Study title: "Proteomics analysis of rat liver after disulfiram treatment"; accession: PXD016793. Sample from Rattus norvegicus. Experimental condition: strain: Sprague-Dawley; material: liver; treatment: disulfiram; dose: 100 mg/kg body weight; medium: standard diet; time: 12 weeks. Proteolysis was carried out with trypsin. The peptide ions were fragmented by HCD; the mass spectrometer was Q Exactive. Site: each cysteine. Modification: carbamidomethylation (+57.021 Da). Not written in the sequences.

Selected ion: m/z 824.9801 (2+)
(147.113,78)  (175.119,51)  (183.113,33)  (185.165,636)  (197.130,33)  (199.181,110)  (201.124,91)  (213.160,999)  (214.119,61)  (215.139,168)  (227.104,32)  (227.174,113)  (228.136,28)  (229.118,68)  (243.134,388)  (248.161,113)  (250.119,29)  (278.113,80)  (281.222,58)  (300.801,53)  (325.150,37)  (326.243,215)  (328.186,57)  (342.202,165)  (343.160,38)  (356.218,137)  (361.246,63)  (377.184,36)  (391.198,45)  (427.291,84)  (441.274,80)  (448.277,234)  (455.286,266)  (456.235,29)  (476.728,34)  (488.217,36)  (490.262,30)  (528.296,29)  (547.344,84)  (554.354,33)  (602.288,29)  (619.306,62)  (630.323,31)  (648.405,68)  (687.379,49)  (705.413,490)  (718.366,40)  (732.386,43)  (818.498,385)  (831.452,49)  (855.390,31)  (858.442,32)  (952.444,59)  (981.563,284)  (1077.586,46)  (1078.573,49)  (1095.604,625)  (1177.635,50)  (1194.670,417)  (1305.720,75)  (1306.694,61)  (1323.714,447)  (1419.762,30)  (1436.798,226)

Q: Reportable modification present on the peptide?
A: Modifications to report: none.

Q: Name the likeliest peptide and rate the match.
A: VLIEVNYLGTVSLTK 99%

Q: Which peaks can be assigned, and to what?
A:
* 147.113 = y1+ +K
* 248.161 = y2+ +T
* 361.246 = y3+ +L
* 448.277 = y4+ +S
* 547.344 = y5+ +V
* 705.413 = y7+ +GT
* 818.498 = y8+ +L
* 981.563 = y9+ +Y
* 1095.604 = y10+ +N
* 1194.670 = y11+ +V
* 1323.714 = y12+ +E
* 1436.798 = y13+ +I
* 213.160 = b2+ +VL
* 326.243 = b3+ +I
* 455.286 = b4+ +E
* 554.354 = b5+ +V
* 1077.586 = y10-H2O+
* 1078.573 = y10-NH3+
* 1306.694 = y12-NH3+
* 1419.762 = y13-NH3+
* 185.165 = a2+
* 427.291 = a4+
* 183.113 = TV-H2O internal
* 197.130 = LT-H2O internal
* 199.181 = LI-CO internal
* 201.124 = TV internal
* 214.119 = VN internal
* 215.139 = LT internal
* 227.174 = LI internal
* 229.118 = EV internal
* 243.134 = IE internal
* 250.119 = NY-CO internal
* 278.113 = NY internal
* 325.150 = EVN-H2O internal
* 342.202 = IEV internal
* 343.160 = EVN internal
* 356.218 = LIE internal
* 377.184 = VNY internal
* 391.198 = NYL internal
* 490.262 = VNYL internal

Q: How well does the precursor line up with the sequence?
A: Calculation gives m/z 824.9796, hence an error of +0.6 ppm.

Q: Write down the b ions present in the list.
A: b2, b3, b4 and b5.